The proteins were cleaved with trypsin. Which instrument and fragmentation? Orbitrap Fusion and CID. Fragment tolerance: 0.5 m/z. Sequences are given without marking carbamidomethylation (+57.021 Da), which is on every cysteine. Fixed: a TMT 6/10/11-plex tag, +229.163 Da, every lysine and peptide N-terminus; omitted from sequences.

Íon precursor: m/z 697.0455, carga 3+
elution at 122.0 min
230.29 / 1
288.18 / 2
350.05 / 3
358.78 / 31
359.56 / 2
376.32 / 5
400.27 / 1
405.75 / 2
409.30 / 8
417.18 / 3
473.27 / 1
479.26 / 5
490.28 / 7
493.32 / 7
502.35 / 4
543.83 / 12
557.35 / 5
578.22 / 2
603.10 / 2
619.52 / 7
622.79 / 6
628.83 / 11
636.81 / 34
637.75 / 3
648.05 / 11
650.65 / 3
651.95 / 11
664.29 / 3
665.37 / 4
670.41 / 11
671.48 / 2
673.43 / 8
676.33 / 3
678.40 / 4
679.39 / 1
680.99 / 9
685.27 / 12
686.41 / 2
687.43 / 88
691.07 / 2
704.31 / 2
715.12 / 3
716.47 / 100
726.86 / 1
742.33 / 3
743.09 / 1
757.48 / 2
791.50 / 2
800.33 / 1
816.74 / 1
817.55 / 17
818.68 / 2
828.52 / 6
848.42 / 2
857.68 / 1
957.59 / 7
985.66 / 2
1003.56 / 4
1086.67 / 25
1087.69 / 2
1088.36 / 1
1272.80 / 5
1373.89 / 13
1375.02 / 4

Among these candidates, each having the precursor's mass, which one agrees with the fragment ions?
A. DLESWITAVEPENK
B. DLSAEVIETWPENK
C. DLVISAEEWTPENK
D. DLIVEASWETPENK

Pick C, DLVISAEEWTPENK.

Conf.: 99%
Ion assignments:
* 716.47 = y_4
* 687.43 = b_10^2+
* 636.81 = b_9^2+
* 358.78 = y_4^2+
* 1086.67 = b_8
* 817.55 = y_5
* 1373.89 = b_10
* 543.83 = b_8^2+
* 670.41 = b_4
* 409.30 = y_5^2+
* 957.59 = b_7
* 490.28 = y_2
* 619.52 = y_3
* 828.52 = b_6
* 376.32 = y_1
* 557.35 = b_3
* 1272.80 = b_9
* 479.26 = b_7^2+
* 502.35 = y_6^2+
* 678.40 = b_10-H2O^2+
* 1375.02 = b_10 M+1
* 1003.56 = y_6
* 1087.69 = b_8 M+1
* 757.48 = b_5
* 818.68 = y_5 M+1
* 671.48 = b_4 M+1